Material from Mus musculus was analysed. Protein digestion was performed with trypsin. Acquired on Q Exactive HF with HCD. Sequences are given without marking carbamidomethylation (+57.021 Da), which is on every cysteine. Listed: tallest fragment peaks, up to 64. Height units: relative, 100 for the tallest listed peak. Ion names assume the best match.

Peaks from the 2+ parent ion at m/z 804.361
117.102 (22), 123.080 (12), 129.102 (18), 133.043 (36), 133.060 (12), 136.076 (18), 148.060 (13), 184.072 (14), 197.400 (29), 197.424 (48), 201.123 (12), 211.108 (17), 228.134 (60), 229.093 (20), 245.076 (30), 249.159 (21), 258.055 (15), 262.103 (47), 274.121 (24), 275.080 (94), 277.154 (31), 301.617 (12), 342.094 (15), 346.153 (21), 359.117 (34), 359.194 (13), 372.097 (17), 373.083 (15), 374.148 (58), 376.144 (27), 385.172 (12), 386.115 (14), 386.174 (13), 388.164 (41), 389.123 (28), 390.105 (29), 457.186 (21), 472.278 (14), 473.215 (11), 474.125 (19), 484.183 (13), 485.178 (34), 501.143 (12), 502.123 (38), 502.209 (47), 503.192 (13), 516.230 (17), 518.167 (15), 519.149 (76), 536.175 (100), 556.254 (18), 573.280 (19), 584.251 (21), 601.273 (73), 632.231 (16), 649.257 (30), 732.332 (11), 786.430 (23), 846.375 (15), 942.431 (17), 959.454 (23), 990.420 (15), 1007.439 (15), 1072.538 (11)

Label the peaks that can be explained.
148.060 → y1 +E
262.103 → y2 +N
376.144 → y3 +N
536.175 → y4 +C
649.257 → y5 +I
1007.439 → y9
228.134 → b2 +VQ
388.164 → b3 +C
502.209 → b4 +N
601.273 → b5 +V
846.375 → b8 +STG
959.454 → b9 +L
1072.538 → b10 +I
245.076 → y2-NH3
359.117 → y3-NH3
518.167 → y4-H2O
519.149 → y4-NH3
632.231 → y5-NH3
990.420 → y9-NH3
211.108 → b2-NH3
485.178 → b4-NH3
584.251 → b5-NH3
942.431 → b9-NH3
573.280 → a5
229.093 → internal-NN
274.121 → internal-IC
275.080 → internal-CN
359.194 → internal-STGL
374.148 → internal-CNV
389.123 → internal-CNN
133.043 → imm. C(cam)

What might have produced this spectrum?
VQCNVSTGLICNNE (prob. 0.99)

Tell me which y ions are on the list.
y1, y2, y3, y4, y5 and y9.